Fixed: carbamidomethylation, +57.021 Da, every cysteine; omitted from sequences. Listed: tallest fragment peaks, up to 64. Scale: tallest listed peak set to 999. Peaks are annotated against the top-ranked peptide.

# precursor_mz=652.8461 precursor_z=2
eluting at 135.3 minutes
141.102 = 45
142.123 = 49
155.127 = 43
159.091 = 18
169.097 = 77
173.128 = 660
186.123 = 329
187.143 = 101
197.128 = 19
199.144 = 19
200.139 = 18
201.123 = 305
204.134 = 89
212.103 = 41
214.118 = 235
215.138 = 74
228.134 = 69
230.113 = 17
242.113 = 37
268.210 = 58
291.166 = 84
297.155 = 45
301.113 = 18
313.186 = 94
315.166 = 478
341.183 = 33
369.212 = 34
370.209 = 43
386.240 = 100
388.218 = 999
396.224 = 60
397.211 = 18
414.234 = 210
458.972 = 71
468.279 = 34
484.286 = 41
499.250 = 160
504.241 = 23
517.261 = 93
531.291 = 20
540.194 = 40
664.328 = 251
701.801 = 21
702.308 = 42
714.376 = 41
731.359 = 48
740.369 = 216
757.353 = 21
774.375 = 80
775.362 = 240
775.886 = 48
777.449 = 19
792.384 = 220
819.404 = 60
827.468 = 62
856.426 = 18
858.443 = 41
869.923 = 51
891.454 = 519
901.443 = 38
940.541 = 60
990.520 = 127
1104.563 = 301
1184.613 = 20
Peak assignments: y2 +KG = 204.13, y3 +S = 291.17, y4 +P = 388.22, y5 +E = 517.26, y6 +F = 664.33, y7 +Q = 792.38, y8 +V = 891.45, y9 +V = 990.52, y10 +N = 1104.56, b2 +TV = 201.12, b3 +N = 315.17, b4 +V = 414.23, y2-H2O = 186.12, y4-H2O = 370.21, y5-H2O = 499.25, y7-H2O = 774.38, y7-NH3 = 775.36, b3-H2O = 297.16, b4-H2O = 396.22, b4-NH3 = 397.21, a2 = 173.13, a4 = 386.24, internal-VV = 199.14, internal-VQ-CO = 200.14, internal-VN = 214.12, internal-VQ = 228.13, internal-VNV = 313.19, internal-VQFE = 504.24
Leading candidate: TVNVVQFEPSKG
Confidence: very strong
Monoisotopic mass: 1303.6772 Da | Error: +0.3 ppm | Bond coverage: 9 of 11 | Taxon: Homo sapiens | Measured neutral mass: 1303.678 Da | Residues the ladder does not order: T1-V2, K11-G12

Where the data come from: The sample analysed here came from Homo sapiens. Experimental condition: strain: U2OS; material: whole cell lysate; method: SILAC (light vs heavy arginine), Q Exactive Top10 DDA. The fragments were produced by HCD.